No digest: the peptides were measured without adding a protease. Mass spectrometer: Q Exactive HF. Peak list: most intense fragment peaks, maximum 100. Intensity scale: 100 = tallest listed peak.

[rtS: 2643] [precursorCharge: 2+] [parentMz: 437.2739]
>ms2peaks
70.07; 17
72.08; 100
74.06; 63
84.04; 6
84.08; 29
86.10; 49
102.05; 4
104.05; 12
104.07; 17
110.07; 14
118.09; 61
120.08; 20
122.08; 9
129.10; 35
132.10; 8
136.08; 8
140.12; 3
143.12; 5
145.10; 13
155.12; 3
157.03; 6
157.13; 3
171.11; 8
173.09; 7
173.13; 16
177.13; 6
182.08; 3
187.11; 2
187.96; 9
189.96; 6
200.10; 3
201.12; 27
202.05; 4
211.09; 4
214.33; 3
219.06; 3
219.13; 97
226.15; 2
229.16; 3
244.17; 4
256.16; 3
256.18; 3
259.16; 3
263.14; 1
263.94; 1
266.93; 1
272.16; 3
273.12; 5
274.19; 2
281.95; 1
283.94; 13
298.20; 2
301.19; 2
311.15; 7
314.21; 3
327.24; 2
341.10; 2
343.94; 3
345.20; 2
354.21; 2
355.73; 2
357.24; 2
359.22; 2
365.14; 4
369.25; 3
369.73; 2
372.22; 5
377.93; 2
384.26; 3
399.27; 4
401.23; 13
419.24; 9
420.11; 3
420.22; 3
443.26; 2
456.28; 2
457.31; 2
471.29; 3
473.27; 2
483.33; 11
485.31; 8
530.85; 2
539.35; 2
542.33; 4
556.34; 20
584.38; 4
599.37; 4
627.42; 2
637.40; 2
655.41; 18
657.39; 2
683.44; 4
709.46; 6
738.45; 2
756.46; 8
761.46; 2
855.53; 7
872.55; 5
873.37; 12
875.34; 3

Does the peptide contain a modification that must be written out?
Nope.

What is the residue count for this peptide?
Number of residues: 9.

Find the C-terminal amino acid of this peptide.
Valine (V).

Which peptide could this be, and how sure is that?
TAKAIAVTV 0.99

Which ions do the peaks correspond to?
72.08 is immonium V | 74.06 is a1 | 84.08 is immonium K-NH3 | 86.10 is immonium L/I | 118.09 is y1 | 143.12 is int(AV-CO) | 145.10 is a2 | 171.11 is int(AV) | 173.09 is b2 | 201.12 is y2-H2O | 219.13 is y2 | 256.16 is int(AIA) | 272.16 is int(AVT) | 301.19 is b3 | 354.21 is b4-H2O | 369.73 is b8-H2O^2 | 372.22 is b4 | 384.26 is int(AKAI) | 457.31 is a5 | 485.31 is b5 | 556.34 is b6 | 627.42 is a7 | 637.40 is b7-H2O | 655.41 is b7 | 683.44 is y7-H2O | 738.45 is b8-H2O | 756.46 is b8